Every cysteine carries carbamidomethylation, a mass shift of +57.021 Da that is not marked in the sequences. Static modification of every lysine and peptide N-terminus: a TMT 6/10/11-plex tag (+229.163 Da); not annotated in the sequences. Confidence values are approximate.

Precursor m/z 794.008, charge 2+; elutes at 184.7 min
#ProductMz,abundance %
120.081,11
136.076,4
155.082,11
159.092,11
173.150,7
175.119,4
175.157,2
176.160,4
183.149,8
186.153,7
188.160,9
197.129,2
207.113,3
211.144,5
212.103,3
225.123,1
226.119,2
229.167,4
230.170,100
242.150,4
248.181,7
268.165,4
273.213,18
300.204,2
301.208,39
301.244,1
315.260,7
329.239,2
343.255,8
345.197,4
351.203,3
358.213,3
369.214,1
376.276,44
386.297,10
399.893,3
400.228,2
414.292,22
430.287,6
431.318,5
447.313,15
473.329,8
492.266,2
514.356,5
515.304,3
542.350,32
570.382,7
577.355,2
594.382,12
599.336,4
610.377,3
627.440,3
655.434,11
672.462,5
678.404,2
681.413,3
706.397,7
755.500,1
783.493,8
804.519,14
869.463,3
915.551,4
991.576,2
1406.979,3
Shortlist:
* AIQLQPIFAK - 99%
Molecular formula: C70[13C]8H129N15[15N]2O17; Calculated monoisotopic mass: 1585.9961 Da; Protein's organism: Emiliania huxleyi; Observed mass: 1586.001 Da; Stretches of unproven order: P6-I7
Identified fragments: whole tag 230.170, y1 376.276, b1 301.208, b3 542.350, b2 414.292, a1 273.213, y2 447.313, y5 804.519, y3 594.382, b4 655.434, imm. F 120.081, a2 386.297, b5 783.493, PI-CO internal 183.149, y2-NH3 430.287, a3 514.356, PI internal 211.144, y6-NH3 915.551, IQ internal 242.150, a4 627.440, PIF internal 358.213, QP internal 226.119, y3-NH3 577.355, a5 755.500

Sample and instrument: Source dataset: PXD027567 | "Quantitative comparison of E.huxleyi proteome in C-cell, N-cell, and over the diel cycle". Sampled organism(s): Emiliania huxleyi. Proteins were proteolysed with trypsin. The instrument in this experiment was Q Exactive HF; ions were fragmented by HCD.